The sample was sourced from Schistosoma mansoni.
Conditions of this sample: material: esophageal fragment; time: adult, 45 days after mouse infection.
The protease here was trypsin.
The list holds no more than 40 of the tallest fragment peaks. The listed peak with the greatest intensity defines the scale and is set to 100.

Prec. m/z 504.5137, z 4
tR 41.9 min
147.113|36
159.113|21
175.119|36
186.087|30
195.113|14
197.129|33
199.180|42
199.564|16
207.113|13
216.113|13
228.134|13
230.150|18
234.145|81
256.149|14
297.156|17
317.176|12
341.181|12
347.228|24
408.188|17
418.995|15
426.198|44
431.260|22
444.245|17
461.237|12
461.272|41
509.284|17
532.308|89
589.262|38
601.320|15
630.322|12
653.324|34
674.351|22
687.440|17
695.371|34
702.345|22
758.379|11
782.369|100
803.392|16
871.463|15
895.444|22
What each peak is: [(147.113, "y1"), (234.145, "y2"), (347.228, "y3"), (461.272, "y4"), (532.308, "y5"), (695.371, "y6"), (444.245, "y4-NH3"), (297.156, "b3-H2O"), (426.198, "b4-H2O"), (589.262, "b5-H2O"), (702.345, "b6-H2O"), (803.392, "b7-H2O"), (186.087, "internal-AN"), (228.134, "internal-NL"), (230.150, "internal-TK")]
Proposed peptide: EGKEYITKEELYANLSK (prob. 90%)
Monoisotopic mass: 2014.0259 Da
Explained intensity: 48%
Bonds covered: 6 of 16
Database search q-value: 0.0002
From protein: Spectrin alpha chain (A0A5K4F8H0)
Taxon: Schistosoma mansoni